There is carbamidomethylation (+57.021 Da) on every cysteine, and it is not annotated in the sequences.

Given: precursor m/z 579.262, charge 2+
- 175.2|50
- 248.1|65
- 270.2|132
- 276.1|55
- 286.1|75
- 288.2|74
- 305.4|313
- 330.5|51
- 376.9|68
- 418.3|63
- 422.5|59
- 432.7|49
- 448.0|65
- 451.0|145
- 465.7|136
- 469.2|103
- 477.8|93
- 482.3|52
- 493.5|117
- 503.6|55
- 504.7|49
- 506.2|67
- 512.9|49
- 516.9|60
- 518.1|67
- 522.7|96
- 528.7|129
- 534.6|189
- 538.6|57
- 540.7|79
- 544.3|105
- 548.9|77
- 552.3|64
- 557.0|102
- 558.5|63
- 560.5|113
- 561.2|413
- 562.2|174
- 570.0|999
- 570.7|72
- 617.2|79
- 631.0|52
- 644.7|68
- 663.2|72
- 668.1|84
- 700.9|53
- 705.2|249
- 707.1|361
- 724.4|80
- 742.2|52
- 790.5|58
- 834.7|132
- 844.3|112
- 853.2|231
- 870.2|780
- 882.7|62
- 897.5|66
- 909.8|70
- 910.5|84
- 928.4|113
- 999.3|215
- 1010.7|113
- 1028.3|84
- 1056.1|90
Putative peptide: TGEYECIGTK
Chance of being right: 99%
Chemical formula: C48H76N12O19S | Intensity explained: 36% | Bond coverage: 7 of 9 | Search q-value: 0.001 | Neutral mass: 1156.509 Da
Labelled peaks: y2 = 248.1, y4 = 418.3, y6 = 707.1, y7 = 870.2, y8 = 999.3, y9^2 = 528.7, b4 = 451.0, b7 = 853.2, parent-H2O^2 = 570.0

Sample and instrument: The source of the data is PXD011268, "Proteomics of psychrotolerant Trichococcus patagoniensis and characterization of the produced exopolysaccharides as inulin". Species sampled: Trichococcus patagoniensis. The sample: strain: DSM 18806T; material: cells; treatment: growth at 30 °C; extract: French press lysate, in-gel tryptic digest; fraction: gel slice c. The protease used was trypsin. Fragment spectra were generated by CID and measured on LTQ Orbitrap. Fragment m/z values are accurate only to about 0.5.